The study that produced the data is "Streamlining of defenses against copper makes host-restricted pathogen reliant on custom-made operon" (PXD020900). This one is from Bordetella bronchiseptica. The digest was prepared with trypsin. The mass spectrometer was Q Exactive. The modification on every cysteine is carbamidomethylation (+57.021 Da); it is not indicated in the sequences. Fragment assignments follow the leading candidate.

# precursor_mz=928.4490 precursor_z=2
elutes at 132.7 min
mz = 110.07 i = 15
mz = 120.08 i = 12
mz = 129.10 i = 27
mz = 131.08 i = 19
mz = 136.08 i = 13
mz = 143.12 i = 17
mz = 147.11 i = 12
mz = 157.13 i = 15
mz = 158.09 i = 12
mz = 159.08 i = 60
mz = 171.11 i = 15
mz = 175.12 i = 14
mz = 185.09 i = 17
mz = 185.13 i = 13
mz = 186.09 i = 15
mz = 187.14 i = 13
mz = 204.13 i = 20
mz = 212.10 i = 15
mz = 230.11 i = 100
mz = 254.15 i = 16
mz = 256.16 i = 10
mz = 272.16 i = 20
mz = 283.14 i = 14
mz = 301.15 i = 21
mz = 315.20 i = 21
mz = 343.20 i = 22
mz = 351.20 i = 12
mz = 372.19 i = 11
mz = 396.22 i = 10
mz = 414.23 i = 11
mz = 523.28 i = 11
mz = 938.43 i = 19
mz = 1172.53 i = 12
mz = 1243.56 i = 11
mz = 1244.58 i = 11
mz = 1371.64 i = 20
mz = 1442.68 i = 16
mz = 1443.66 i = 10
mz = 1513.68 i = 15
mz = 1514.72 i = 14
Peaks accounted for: y1 +K at 147.11; y2 +G at 204.13; y3 +F at 351.20; y5 +AT at 523.28; y8 +HYD at 938.43; y10 +AY at 1172.53; y11 +A at 1243.56; y13 +GA at 1371.64; y14 +A at 1442.68; b2 +SA at 159.08; b3 +A at 230.11; b4 +I at 343.20; b5 +A at 414.23; y1-H2O at 129.10; b3-H2O at 212.10; b5-H2O at 396.22; a2 at 131.08; a4 at 315.20; int(AI-CO) at 157.13; int(AI) at 185.13; int(AAI) at 256.16; imm H at 110.07; imm F at 120.08; imm Y at 136.08
ID: SAAIAAGAAAYHYDATFGK
Conf.: 0.99
Elemental formula: C84H122N22O26
Theoretical neutral mass: 1854.8901 Da
Bonds covered: 12 of 18
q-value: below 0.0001
Source protein: Probable cytosol aminopeptidase (pepA, Q7WD42)
Protein positions: 128-146
Stretches of unproven order: S1-A2, G7-A8, A10-Y11, H12-D14, A15-T16